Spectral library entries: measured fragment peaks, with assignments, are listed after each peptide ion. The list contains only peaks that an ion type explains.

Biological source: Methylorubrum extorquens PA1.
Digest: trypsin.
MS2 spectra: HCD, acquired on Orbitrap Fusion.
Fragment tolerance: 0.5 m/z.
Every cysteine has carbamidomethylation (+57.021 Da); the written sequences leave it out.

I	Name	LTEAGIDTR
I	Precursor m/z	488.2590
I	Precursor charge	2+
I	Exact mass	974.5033
157.06: 0.09 = y1-H2O
175.13: 0.24 = y1
187.16: 0.78 = a2
197.19: 0.45 = b2-H2O
215.16: 0.47 = b2
276.14: 1.00 = y2
326.16: 0.23 = b3-H2O
391.34: 0.20 = y3
397.13: 0.07 = b4-H2O
479.16: 0.22 = p-H2O²⁺
504.42: 0.14 = y4
561.34: 0.56 = y5
632.30: 0.58 = y6
633.33: 0.11 = y6+i
761.44: 0.79 = y7
762.46: 0.27 = y7+i
862.41: 0.21 = y8
863.49: 0.05 = y8+i
Reliability: high

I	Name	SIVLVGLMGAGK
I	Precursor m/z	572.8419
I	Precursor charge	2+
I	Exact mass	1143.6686
129.17: 0.13 = y1-H2O
147.13: 0.07 = y1
173.10: 0.85 = a2
201.18: 0.68 = b2
204.14: 0.14 = y2
300.23: 0.67 = b3
332.28: 0.31 = y4
366.97: 0.13 = y8²⁺
413.20: 0.34 = b4
463.18: 0.14 = y5
473.03: 0.10 = y10²⁺
633.40: 1.00 = y7
634.28: 0.08 = y7+i
654.45: 0.06 = a7
732.45: 0.71 = y8
733.38: 0.35 = y8+i
845.49: 0.42 = y9
944.57: 0.26 = y10
945.66: 0.16 = y10+i
Reliability: high